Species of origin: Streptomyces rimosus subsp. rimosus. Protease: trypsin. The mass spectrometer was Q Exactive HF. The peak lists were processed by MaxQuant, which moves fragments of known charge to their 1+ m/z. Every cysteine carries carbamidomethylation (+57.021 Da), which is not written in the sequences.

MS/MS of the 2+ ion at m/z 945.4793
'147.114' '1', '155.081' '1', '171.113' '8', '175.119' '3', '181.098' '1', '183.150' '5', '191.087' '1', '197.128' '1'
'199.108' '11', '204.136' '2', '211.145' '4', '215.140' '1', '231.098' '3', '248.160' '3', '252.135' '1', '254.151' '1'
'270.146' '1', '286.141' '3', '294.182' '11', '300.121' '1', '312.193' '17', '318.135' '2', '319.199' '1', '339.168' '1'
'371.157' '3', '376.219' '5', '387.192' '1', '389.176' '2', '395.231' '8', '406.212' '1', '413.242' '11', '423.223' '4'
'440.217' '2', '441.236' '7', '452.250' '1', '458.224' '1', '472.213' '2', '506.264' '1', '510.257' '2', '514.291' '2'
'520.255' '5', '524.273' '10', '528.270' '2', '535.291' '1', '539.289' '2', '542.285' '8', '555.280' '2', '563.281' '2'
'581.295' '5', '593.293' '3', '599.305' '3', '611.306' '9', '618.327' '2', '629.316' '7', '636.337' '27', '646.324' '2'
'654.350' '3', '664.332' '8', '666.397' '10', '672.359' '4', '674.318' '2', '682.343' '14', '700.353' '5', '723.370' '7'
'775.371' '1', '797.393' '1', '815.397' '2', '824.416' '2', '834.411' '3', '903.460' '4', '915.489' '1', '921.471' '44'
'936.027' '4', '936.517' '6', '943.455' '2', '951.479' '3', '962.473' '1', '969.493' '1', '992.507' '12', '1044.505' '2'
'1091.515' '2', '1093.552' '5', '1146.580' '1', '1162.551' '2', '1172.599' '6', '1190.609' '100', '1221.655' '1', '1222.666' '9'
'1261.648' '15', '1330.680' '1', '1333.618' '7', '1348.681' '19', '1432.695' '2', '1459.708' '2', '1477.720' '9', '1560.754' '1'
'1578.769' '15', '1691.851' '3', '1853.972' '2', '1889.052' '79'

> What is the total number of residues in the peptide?
19 amino acid residues.

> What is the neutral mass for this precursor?
By the relation M = (m/z − 1.00728) × 2, M is 1888.944 Da.

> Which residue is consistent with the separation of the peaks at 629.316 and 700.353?
Gap of 71.037 observed, consistent with residue mass 71.037 for alanine (A).

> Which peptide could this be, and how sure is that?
{"TPITESAPTAPTSPYGATK": "99%"}

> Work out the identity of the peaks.
y1 147.114
a2 171.113
b2-H2O 181.098
int. PI-CO 183.150
int. IT-H2O 197.128
b2 199.108
int. PI 211.145
int. IT 215.140
int. TE 231.098
y2 248.160
int. APT-H2O 252.135
int. APT 270.146
int. PTS 286.141
b3-H2O 294.182
b3 312.193
y3 319.199
y4 376.219
b4-H2O 395.231
b4 413.242
int. PITE 441.236
a5 514.291
b5-H2O 524.273
int. PITES 528.270
y5 539.289
b5 542.285
int. PTAPTS 555.280
int. PITESA 599.305
b6-H2O 611.306
y6-H2O 618.327
b6 629.316
y6 636.337
a7 672.359
b7-H2O 682.343
b7 700.353
y7 723.370
y8 824.416
y9-H2O 903.460
y9 921.471
b10-H2O 951.479
b10 969.493
y10 992.507
y11 1093.552
y12-H2O 1172.599
y12 1190.609
y13 1261.648
y14-H2O 1330.680
y14 1348.681
y15-H2O 1459.708
y15 1477.720
y16-H2O 1560.754
y16 1578.769
y17 1691.851

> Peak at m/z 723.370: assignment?
The peak at m/z 723.370 is assigned to y7, which represents the last 7 residues (SPYGATK), charge 1+.

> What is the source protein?
UDP-glucose 4-epimerase (galE2, A0ABY3Z6C1), residues 125 to 143.